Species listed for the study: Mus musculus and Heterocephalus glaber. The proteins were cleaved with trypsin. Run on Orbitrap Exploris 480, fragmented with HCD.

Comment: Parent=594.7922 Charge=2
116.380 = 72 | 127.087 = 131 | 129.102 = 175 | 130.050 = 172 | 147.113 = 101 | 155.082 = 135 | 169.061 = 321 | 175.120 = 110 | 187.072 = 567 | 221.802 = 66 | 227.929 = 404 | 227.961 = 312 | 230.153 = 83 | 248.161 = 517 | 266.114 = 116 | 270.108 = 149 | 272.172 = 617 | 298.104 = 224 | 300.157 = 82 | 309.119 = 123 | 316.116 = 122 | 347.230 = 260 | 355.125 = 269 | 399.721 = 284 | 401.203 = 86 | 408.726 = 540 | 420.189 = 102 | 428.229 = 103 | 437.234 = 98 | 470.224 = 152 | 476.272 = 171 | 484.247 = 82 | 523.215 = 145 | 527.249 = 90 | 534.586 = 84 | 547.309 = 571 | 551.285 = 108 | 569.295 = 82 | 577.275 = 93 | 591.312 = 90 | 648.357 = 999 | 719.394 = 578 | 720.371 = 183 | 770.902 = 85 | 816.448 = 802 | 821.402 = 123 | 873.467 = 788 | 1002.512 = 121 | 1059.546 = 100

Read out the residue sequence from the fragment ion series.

In neutral form, the 2+ precursor at m/z 594.7922 has a mass of 1187.570 Da.

y series, read from the C-terminus, starting from water plus a proton (19.018):
y1 147.113: +128.095 = K
y2 248.161: +101.048 = T
y3 347.230: +99.069 = V
y4 476.272: +129.042 = E
y5 547.309: +71.037 = A
y6 648.357: +101.048 = T
y7 719.394: +71.037 = A
y8 816.448: +97.054 = P
y9 873.467: +57.019 = G
y10 1002.512: +129.045 = E
From the final y ion to the full peptide (MH+): 186.07 = a mass that would fit W, or A + D, or E + G

Reading from the N-terminal end, the b series starts at a proton (1.007):
b? 187.072: +186.065 = a mass that would fit W, or A + D, or E + G
b? 316.116: +129.044 = E

Putting the steps together: [186.065]EGPATAEVTK. This is not a full sequence.

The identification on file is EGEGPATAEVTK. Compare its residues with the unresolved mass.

186.065 = EG (calculated 186.064)
Whole peptide: calculated 1187.567 Da, measured 1187.570.

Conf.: 99%
Peak annotations: 147.113 y1, 248.161 y2, 347.230 y3, 476.272 y4, 547.309 y5, 648.357 y6, 719.394 y7, 816.448 y8, 408.726 y8(2+), 873.467 y9, 437.234 y9(2+), 1002.512 y10, 187.072 b2, 316.116 b3, 129.102 y1-H2O, 230.153 y2-H2O, 399.721 y8-H2O(2+), 428.229 y9-H2O(2+), 169.061 b2-H2O, 298.104 b3-H2O, 355.125 b4-H2O, 523.215 b6-H2O, 127.087 GP-CO internal, 155.082 GP internal, 300.157 AEV internal, 401.203 TAEV internal, 470.224 PATAE internal, 569.295 PATAEV internal